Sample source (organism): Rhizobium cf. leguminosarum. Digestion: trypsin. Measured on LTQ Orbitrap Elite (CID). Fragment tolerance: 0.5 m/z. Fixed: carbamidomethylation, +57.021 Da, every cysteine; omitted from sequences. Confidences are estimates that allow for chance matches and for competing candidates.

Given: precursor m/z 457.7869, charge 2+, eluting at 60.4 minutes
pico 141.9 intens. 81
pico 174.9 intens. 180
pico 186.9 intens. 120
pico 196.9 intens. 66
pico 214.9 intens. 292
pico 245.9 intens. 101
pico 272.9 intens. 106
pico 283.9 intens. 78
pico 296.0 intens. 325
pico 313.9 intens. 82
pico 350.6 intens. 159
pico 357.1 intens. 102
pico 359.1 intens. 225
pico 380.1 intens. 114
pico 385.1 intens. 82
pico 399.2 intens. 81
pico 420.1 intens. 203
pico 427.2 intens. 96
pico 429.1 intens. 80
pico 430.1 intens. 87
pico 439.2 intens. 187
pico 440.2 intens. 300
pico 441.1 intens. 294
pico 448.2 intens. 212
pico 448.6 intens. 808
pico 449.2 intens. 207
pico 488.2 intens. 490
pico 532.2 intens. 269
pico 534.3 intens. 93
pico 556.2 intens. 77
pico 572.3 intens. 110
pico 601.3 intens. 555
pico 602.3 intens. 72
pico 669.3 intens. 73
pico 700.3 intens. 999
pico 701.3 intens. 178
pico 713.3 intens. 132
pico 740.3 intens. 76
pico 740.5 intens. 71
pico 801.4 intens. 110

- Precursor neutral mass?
  M = (m/z − 1.00728) × 2 = 913.559 Da.

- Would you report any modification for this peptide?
  No modification to report.

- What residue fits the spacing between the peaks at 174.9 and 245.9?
  Spacing 71.0 -> alanine (A), residue mass 71.0.

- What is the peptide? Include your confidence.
  LTVLELAR
Confidence: near certain
Competing matches: none in contention

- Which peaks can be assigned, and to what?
  700.3 -> y(6); 448.6 -> p-H2O++; 601.3 -> y(5); 488.2 -> y(4); 296.0 -> b(3)-H2O; 214.9 -> b(2); 359.1 -> y(3); 174.9 -> y(1); 701.3 -> y(6) isotope; 350.6 -> y(6)++; 186.9 -> a(2); 801.4 -> y(7); 245.9 -> y(2); 427.2 -> b(4); 313.9 -> b(3); 556.2 -> b(5); 740.3 -> b(7); 669.3 -> b(6); 602.3 -> y(5) isotope; 196.9 -> b(2)-H2O

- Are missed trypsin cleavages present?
  Zero missed sites.